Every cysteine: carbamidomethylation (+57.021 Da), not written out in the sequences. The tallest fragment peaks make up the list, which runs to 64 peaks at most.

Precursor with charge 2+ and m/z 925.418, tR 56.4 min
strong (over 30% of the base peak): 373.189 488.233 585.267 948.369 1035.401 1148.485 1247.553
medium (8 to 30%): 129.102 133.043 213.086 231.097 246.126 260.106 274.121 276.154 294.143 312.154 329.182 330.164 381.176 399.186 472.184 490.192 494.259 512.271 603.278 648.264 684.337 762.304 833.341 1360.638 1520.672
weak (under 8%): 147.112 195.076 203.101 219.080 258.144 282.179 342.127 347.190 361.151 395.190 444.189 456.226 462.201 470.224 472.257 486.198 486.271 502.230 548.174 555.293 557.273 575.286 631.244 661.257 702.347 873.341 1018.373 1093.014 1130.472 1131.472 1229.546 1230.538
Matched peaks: 129.102 = y1-H2O, 133.043 = Imm-C(cam), 147.112 = y1, 203.101 = a2, 213.086 = b2-H2O, 231.097 = b2, 246.126 = int CI-CO, 258.144 = y2-H2O, 260.106 = int VC, 274.121 = int CI, 276.154 = y2, 312.154 = b3-H2O, 330.164 = b3, 342.127 = int PDE, 361.151 = int TVC, 373.189 = int VCI, 462.201 = a4, 470.224 = y4-H2O, 472.184 = b4-H2O, 472.257 = int VCIV, 486.271 = int CIVL, 488.233 = y4, 490.192 = b4, 575.286 = a5, 585.267 = b5-H2O, 603.278 = b5, 648.264 = y5, 684.337 = b6-H2O, 702.347 = b6, 762.304 = y6, 833.341 = y7, 948.369 = y8, 1018.373 = y9-NH3, 1035.401 = y9, 1130.472 = y10-H2O, 1148.485 = y10, 1229.546 = y11-H2O, 1247.553 = y11, 1360.638 = y12, 1520.672 = y13
Assignment: ETVCIVLSDANCPDEK
Probability: 0.99
Formula: C75H124N20O30S2 | Protein match: vesicle-fusing ATPase (A0A7M7G6V3) | Organism: Nasonia vitripennis | Neutral mass: 1848.821 Da | Order not shown by the fragments: E1-T2, P13-D14

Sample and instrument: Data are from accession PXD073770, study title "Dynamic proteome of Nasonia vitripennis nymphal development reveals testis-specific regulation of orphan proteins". Derived from Nasonia vitripennis. Proteolysis was carried out with trypsin. Analysis was carried out on Q Exactive HF.